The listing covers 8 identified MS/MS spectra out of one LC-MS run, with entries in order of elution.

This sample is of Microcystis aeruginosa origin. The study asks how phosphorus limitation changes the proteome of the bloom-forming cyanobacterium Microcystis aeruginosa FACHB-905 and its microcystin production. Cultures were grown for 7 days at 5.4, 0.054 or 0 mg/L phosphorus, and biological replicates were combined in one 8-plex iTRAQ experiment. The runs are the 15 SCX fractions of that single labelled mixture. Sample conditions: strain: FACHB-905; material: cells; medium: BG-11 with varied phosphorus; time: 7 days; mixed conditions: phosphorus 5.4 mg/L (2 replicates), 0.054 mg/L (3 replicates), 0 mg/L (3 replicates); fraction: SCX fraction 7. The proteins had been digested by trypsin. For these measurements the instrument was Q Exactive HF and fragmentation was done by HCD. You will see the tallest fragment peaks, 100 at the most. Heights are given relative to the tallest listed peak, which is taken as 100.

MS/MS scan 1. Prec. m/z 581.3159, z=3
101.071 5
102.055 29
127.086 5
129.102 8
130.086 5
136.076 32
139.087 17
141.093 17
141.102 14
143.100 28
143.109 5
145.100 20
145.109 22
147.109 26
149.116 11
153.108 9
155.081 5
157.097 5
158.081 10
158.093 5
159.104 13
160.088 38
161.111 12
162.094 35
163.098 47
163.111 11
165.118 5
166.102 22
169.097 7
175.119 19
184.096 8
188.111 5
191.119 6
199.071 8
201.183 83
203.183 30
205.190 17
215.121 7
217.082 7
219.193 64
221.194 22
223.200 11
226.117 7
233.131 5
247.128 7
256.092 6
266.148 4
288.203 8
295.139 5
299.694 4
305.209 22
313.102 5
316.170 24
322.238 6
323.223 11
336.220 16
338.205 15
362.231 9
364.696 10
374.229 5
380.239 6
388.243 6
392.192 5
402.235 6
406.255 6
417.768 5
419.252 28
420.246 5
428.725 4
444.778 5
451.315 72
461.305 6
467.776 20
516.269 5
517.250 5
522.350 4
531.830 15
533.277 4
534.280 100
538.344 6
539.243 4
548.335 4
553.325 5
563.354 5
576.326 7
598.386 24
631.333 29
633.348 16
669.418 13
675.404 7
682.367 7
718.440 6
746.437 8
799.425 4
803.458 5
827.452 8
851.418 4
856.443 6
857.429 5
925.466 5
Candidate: (itraq8)-NDPPAGSEAFK(itraq8) as its M+1 isotope (prob. 99%)
What each peak is:
102.055 → Imm-E
226.117 → PAG internal
266.148 → PPA internal
299.694 → y(2)^2+
305.209 → cleaved tag
419.252 → b(1)
451.315 → y(1)
516.269 → b(2)-18
517.250 → b(2)-17
534.280 → b(2)
539.243 → PPAGSE internal
598.386 → y(2)
631.333 → b(3)
669.418 → y(3)
799.425 → b(5)
856.443 → b(6)
925.466 → b(7)-18

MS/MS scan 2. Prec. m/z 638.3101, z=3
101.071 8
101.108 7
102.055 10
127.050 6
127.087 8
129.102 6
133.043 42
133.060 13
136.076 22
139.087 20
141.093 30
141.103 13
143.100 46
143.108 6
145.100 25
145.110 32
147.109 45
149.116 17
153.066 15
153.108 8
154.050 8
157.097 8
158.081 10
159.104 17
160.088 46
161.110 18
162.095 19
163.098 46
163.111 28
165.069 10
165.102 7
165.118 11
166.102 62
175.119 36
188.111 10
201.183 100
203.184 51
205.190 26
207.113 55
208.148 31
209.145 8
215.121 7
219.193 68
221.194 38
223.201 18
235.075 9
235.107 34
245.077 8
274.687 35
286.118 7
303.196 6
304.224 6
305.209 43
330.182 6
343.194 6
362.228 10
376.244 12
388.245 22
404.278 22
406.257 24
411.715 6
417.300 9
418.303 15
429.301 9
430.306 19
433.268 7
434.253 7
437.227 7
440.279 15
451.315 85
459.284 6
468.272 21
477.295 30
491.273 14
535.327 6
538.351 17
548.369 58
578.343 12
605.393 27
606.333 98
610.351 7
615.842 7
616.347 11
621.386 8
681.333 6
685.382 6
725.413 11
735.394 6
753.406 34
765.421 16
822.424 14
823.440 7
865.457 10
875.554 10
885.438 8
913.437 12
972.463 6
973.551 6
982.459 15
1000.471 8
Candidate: (itraq8)-TAEFC(cam)SM(ox)C(cam)GPK(itraq8) as its M+1 isotope (prob. 99%)
What each peak is:
102.055 → Imm-E
133.043 → Imm-C(cam)
274.687 → y(2)^2+
303.196 → y(3)^2+
305.209 → cleaved tag
406.257 → b(1)
451.315 → y(1)
459.284 → b(2)-18
477.295 → b(2)
548.369 → y(2)
578.343 → a(3)
605.393 → y(3)
606.333 → b(3)
725.413 → a(4)
735.394 → b(4)-18
753.406 → b(4)
765.421 → y(4)
885.438 → a(5)
913.437 → b(5)
982.459 → b(6)-18
1000.471 → b(6)

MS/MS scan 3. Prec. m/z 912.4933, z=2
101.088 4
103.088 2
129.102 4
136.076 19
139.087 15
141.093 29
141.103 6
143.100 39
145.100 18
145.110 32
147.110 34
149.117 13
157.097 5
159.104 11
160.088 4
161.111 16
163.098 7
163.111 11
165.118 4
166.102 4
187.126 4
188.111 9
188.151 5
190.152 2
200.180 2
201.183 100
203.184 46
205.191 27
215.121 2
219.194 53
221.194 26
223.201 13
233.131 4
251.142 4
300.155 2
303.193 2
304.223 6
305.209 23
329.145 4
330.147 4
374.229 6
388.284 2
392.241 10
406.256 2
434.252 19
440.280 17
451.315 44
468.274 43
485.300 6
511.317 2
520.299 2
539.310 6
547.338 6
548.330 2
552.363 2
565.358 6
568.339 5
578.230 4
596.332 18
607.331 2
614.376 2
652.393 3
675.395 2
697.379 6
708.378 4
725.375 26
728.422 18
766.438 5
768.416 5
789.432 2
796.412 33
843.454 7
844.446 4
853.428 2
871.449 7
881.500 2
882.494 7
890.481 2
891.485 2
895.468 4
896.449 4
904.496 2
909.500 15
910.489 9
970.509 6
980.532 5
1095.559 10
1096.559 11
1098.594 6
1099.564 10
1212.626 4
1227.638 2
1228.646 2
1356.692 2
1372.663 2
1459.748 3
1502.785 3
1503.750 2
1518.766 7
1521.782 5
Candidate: (itraq8)-YQEAIADYNK(itraq8) as its M+1 isotope (prob. 99%)
What each peak is:
136.076 → Imm-Y
300.155 → IAD internal
305.209 → cleaved tag
329.145 → QEA internal
440.280 → a(1)
451.315 → y(1)
468.274 → b(1)
548.330 → y(2)-17
565.358 → y(2)
568.339 → a(2)
596.332 → b(2)
697.379 → a(3)
725.375 → b(3)
728.422 → y(3)
768.416 → a(4)
796.412 → b(4)
843.454 → y(4)
881.500 → a(5)
891.485 → b(5)-18
909.500 → b(5)
980.532 → b(6)
1095.559 → b(7)
1096.559 → b(7) M+1
1227.638 → y(8)
1228.646 → y(8) M+1
1372.663 → b(9)

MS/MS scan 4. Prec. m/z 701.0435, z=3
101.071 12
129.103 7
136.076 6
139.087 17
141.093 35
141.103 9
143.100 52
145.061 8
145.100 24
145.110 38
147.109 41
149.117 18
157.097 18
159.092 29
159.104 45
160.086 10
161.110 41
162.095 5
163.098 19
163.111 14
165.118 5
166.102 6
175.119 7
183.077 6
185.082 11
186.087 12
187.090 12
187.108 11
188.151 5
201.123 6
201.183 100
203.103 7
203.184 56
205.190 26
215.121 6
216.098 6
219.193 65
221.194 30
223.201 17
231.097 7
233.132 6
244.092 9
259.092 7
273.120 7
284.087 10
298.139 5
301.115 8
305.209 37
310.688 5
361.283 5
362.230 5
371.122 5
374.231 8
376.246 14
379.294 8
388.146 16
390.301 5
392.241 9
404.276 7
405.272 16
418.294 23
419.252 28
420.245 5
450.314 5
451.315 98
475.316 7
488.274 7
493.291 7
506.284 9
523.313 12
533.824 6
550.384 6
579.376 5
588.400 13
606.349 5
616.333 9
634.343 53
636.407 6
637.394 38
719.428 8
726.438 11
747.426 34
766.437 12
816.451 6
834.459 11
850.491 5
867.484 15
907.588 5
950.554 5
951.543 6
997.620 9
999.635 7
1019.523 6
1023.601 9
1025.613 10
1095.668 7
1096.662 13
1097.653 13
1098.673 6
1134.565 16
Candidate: (itraq8)-NSQISGQDVTEWK(itraq8) as its M+1 isotope (prob. 99%)
What each peak is:
101.071 → Imm-Q
159.092 → Imm-W
273.120 → SGQ internal
301.115 → GQD internal
305.209 → cleaved tag
310.688 → y(2)-17^2+
388.146 → SGQD internal
419.252 → b(1)
451.315 → y(1)
488.274 → b(2)-18
506.284 → b(2)
606.349 → a(3)
616.333 → b(3)-18
634.343 → b(3)
637.394 → y(2)
719.428 → a(4)
747.426 → b(4)
766.437 → y(3)
816.451 → b(5)-18
834.459 → b(5)
867.484 → y(4)
1134.565 → b(8)

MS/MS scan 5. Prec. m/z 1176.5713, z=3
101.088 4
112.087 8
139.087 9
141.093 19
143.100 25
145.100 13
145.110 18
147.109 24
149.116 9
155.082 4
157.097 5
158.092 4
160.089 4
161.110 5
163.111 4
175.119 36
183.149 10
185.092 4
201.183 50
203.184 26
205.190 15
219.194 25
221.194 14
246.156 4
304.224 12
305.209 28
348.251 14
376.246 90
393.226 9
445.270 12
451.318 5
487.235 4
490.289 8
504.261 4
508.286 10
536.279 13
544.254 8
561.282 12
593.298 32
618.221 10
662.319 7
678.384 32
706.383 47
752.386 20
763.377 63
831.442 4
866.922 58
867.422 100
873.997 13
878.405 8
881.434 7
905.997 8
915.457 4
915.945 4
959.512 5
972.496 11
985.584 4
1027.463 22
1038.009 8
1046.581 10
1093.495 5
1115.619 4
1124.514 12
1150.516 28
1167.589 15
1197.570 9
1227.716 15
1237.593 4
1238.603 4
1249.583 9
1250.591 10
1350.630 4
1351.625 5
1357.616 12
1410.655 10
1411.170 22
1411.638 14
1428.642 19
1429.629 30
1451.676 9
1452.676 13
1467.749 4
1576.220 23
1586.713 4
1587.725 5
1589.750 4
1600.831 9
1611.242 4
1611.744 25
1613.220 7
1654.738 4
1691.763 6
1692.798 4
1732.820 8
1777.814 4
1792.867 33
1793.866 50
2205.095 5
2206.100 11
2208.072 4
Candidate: (itraq8)-AC(cam)GLPGVRPGTSC(cam)DPIMTTVGSQDTTGPMTR as its M+3 isotope (prob. 99%)
What each peak is:
112.087 → Imm-R-17
158.092 → y(1)-17
175.119 → y(1)
348.251 → a(1)
376.246 → b(1)
487.235 → y(4)-17
504.261 → y(4)
508.286 → a(2)
536.279 → b(2)
544.254 → y(5)-17
561.282 → y(5)
593.298 → b(3)
618.221 → PGTSC(cam)D internal
662.319 → y(6)
706.383 → b(4)
763.377 → y(7)
866.922 → b(14)^2+
867.422 → b(14)^2+ M+1
878.405 → y(8)
915.457 → b(15)^2+
959.512 → b(7)
1093.495 → y(10)
1115.619 → b(8)
1150.516 → y(11)
1249.583 → y(12)
1250.591 → y(12) M+1
1350.630 → y(13)
1351.625 → y(13) M+1
1451.676 → y(14)
1452.676 → y(14) M+1
1732.820 → b(14)
1792.867 → y(17)
1793.866 → y(17) M+1

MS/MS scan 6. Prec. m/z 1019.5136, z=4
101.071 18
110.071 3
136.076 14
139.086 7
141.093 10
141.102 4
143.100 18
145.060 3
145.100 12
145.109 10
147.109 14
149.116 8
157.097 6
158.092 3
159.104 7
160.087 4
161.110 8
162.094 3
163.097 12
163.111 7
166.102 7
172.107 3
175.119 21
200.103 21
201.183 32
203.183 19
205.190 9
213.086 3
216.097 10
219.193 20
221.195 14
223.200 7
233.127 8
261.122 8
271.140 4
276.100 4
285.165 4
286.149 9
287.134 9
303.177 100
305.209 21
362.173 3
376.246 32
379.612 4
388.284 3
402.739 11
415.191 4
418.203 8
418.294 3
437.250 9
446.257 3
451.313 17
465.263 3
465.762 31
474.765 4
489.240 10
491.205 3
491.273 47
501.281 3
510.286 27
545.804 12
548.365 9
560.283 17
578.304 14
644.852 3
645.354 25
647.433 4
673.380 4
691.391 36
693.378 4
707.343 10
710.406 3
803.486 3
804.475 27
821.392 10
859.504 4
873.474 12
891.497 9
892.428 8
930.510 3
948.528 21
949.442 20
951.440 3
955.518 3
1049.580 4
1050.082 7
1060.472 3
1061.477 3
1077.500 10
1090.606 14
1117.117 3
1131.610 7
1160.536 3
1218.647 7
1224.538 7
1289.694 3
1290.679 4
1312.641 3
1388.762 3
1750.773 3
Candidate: (itraq8)-AN(deam)SLISGAAQAVYNK(itraq8)YPYTTQM(ox)QGANFAADQR (prob. 99%)
What each peak is:
101.071 → Imm-Q
136.076 → Imm-Y
145.060 → SG internal
158.092 → y(1)-17
172.107 → AQ-28 internal
175.119 → y(1)
200.103 → AQ internal
216.097 → SGA internal
233.127 → YP-28 internal
261.122 → YP internal
271.140 → AAQ internal
276.100 → QM(ox) internal
285.165 → y(2)-18
286.149 → y(2)-17
287.134 → SGAA internal
303.177 → y(2)
305.209 → cleaved tag
376.246 → b(1)
418.203 → y(3)
489.240 → y(4)
491.273 → b(2)
560.283 → y(5)
578.304 → b(3)
673.380 → b(4)-18
691.391 → b(4)
707.343 → y(6)
710.406 → YNK(itraq8) internal
804.475 → b(5)
821.392 → y(7)
873.474 → YNK(itraq8)Y internal
891.497 → b(6)
892.428 → y(8)
930.510 → b(7)-18
948.528 → b(7)
949.442 → y(9)
1049.580 → b(15)^2+
1050.082 → b(15)^2+ M+1
1060.472 → y(10)-17
1061.477 → y(10)-17 M+1
1077.500 → y(10)
1090.606 → b(9)
1160.536 → y(11)-64
1218.647 → b(10)
1224.538 → y(11)
1289.694 → b(11)
1388.762 → b(12)

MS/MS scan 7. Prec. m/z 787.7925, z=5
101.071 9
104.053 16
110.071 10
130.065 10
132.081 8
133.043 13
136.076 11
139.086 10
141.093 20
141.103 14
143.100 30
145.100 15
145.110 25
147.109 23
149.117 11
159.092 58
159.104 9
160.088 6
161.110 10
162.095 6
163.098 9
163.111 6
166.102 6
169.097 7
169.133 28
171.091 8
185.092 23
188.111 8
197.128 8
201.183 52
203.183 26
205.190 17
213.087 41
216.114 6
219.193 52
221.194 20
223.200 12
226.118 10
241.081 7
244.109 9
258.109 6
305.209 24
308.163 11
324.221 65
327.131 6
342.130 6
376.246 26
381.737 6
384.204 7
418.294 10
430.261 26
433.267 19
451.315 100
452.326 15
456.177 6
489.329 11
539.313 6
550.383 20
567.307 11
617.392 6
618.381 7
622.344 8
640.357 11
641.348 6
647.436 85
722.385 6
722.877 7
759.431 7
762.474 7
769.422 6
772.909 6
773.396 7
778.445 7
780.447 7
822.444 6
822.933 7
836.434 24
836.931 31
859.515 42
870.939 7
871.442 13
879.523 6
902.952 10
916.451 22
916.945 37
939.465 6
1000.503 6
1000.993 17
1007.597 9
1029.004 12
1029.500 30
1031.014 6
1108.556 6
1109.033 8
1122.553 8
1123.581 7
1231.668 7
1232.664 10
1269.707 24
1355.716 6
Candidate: (itraq8)-AIQYVQSHPDEVC(cam)PAGWQEGDATMVPDPVK(itraq8) as its M+2 isotope (prob. 90%)
What each peak is:
101.071 → Imm-Q
104.053 → Imm-M
110.071 → Imm-H
133.043 → Imm-C(cam)
136.076 → Imm-Y
141.103 → PA-28 internal
159.092 → Imm-W
169.097 → PA internal
169.133 → VP-28 internal
185.092 → PD-28 internal
197.128 → VP internal
213.087 → PD internal
216.114 → GW-28 internal
226.118 → PAG internal
244.109 → GW internal
258.109 → QE internal
324.221 → y(3)^2+
342.130 → PDE internal
376.246 → b(1)
381.737 → y(4)^2+
430.261 → y(5)^2+
451.315 → y(1)
489.329 → b(2)
550.383 → y(2)
617.392 → b(3)
622.344 → y(9)-18^2+
647.436 → y(3)
722.385 → b(10)^2+
762.474 → y(4)
772.909 → y(12)-18^2+
773.396 → y(12)-17^2+
780.447 → b(4)
836.434 → b(12)^2+
836.931 → y(13)-18^2+
859.515 → y(5)
879.523 → b(5)
916.451 → b(13)^2+
1000.503 → b(15)^2+
1007.597 → b(6)
1029.004 → b(16)^2+
1029.500 → b(16)^2+ M+1
1122.553 → y(18)-18^2+
1231.668 → b(8)
1232.664 → b(8) M+1

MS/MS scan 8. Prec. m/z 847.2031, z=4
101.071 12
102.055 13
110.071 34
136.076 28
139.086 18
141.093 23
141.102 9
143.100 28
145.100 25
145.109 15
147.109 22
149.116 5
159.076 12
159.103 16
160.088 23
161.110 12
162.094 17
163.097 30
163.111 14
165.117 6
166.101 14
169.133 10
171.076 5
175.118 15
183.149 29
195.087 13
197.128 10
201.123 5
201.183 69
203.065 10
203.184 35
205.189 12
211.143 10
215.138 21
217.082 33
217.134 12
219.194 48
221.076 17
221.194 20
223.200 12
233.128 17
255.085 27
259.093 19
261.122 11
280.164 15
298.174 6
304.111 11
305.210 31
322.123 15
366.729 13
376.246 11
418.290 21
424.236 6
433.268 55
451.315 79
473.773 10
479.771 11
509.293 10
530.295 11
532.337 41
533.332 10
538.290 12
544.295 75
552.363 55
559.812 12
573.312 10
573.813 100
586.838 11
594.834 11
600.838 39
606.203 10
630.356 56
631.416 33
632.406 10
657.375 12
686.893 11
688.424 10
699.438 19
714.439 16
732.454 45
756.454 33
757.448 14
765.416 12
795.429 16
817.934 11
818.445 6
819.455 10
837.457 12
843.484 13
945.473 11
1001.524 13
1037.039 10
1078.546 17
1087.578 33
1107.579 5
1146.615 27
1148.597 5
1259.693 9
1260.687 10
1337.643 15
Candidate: (itraq8)-QVVTPYN(deam)DDPFIGHLATPISASGFTK(itraq8) as its M+1 isotope (prob. 90%)
What each peak is:
101.071 → Imm-Q
110.071 → Imm-H
136.076 → Imm-Y
280.164 → VTP-18 internal
298.174 → VTP internal
305.210 → cleaved tag
433.268 → b(1)
451.315 → y(1)
532.337 → b(2)
552.363 → y(2)
606.203 → PYN(deam)DD internal
631.416 → b(3)
699.438 → y(3)
714.439 → b(4)-18
732.454 → b(4)
756.454 → y(4)
837.457 → y(14)-17^2+
843.484 → y(5)
1001.524 → b(15)^2+
1037.039 → b(16)^2+
1078.546 → b(17)-18^2+
1087.578 → b(17)^2+
1107.579 → b(7)
1337.643 → b(9)